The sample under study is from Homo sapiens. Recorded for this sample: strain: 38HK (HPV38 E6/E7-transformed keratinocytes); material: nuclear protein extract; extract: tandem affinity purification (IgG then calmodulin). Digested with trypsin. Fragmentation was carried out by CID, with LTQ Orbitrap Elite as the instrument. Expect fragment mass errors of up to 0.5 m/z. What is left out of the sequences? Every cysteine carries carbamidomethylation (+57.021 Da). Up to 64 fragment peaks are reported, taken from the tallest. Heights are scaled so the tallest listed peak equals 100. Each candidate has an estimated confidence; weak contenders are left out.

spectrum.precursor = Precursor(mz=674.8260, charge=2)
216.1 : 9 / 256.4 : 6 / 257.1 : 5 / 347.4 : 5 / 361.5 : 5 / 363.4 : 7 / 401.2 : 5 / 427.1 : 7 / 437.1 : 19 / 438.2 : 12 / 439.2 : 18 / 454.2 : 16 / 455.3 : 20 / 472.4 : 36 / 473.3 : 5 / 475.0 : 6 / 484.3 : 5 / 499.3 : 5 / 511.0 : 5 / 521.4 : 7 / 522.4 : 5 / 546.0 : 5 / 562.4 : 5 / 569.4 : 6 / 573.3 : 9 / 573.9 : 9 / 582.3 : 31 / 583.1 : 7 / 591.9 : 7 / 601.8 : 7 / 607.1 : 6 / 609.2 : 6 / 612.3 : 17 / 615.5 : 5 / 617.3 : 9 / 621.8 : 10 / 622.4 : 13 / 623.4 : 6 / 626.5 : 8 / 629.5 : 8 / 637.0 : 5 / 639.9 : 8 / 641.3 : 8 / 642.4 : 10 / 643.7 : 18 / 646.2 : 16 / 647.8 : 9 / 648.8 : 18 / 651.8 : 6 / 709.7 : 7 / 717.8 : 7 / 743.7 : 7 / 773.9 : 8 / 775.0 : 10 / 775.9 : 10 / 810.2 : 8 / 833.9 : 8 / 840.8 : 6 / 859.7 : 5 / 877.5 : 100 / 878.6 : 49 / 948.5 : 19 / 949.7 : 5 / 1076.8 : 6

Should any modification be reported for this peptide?
No.

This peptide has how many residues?
It contains 14 residues.

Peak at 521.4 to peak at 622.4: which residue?
The gap is 101.0, which matches threonine (T), residue mass 101.0.

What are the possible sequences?
GQSQAPASTSASTR (confident, 99%)

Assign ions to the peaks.
mz,ion
363.4,y3
401.2,b4
439.2,y9^2+
454.2,b5-H2O
455.3,b5-NH3
472.4,b5
473.3,b5 M+1
475.0,y10^2+
521.4,y5
569.4,b6
582.3,y12^2+
622.4,y6
877.5,y9
878.6,y9 M+1
948.5,y10
1076.8,y11

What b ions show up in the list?
b4, b5 and b6.

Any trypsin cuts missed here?
None.

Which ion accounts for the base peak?
m/z 877.5 represents y9, namely the last 9 residues (PASTSASTR), charge 1+.

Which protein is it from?
A-kinase anchor protein 13 (AKAP13, Q12802), residues 2759 to 2772.